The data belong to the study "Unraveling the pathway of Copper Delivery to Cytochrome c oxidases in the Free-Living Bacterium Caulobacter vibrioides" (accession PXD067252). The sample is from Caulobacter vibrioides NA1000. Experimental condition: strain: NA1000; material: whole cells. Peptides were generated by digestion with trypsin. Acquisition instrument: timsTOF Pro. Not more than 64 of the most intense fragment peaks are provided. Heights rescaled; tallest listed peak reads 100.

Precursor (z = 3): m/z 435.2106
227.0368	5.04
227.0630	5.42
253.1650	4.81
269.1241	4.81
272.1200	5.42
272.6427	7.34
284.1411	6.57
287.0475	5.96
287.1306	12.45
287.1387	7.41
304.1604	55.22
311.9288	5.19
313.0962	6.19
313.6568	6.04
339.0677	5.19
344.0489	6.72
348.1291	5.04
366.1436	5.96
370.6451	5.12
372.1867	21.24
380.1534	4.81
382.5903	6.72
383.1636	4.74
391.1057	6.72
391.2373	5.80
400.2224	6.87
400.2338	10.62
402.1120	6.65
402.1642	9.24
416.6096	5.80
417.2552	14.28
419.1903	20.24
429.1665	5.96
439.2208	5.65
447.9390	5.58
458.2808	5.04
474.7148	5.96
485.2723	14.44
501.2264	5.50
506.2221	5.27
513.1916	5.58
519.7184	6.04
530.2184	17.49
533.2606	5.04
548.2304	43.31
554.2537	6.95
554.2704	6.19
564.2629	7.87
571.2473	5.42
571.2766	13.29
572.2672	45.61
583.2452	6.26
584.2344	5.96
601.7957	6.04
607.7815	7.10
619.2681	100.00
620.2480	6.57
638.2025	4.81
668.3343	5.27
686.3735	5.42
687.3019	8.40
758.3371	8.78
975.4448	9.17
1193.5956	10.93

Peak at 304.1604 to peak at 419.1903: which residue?
The peaks are 115.0299 apart, matching aspartate (D) with residue mass 115.0269.

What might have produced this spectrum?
{"AEKDGAIAEDER": "almost certain"}

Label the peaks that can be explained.
287.1387: y(2)-NH3+
304.1604: y(2)+
372.1867: internal-KDGA
402.1642: y(3)-NH3+
419.1903: y(3)+
501.2264: b(5)+
530.2184: y(4)-H2O+
548.2304: y(4)+
554.2537: b(6)-H2O+
572.2672: b(6)+
607.7815: y(11)-H2O++
619.2681: y(5)+
668.3343: b(7)-NH3+
975.4448: y(9)+

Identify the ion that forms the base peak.
Assignment for m/z 619.2681: y(5)+, i.e. the last 5 residues (AEDER), charge 1+.

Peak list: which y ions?
y2, y3, y4, y5 and y9.

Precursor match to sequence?
Theoretical m/z = 435.2090, thus error = +3.7 ppm.